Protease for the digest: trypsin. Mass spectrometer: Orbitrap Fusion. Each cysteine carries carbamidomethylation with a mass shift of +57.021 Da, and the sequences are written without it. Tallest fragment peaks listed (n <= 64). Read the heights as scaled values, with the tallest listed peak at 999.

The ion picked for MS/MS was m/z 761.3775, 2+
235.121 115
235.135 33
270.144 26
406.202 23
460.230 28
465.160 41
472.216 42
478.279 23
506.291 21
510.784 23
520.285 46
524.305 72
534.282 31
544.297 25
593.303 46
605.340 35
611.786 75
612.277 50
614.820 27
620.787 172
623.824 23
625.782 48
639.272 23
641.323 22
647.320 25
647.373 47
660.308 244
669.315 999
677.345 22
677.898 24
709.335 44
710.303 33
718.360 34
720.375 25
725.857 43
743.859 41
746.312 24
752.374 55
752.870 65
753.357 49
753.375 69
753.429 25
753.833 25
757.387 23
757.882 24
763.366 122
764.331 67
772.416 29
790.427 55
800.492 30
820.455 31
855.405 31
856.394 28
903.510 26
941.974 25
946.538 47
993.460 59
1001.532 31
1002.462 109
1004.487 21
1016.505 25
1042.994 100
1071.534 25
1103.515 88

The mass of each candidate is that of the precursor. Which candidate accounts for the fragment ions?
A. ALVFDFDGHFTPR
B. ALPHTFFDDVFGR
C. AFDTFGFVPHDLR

Answer: B, ALPHTFFDDVFGR.

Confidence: 0.99
Annotated peaks: y11++ 669.32; y11-H2O++ 660.31; y10++ 620.79; y8 1002.46; y9 1103.52; y10-H2O++ 611.79; parent-NH3++ 13C 753.38; parent-NH3++ 752.87; parent-H2O++ 752.37; y10-NH3++ 612.28; b5 520.29; y5 593.30; y12++ 725.86; y7 855.41; y4 478.28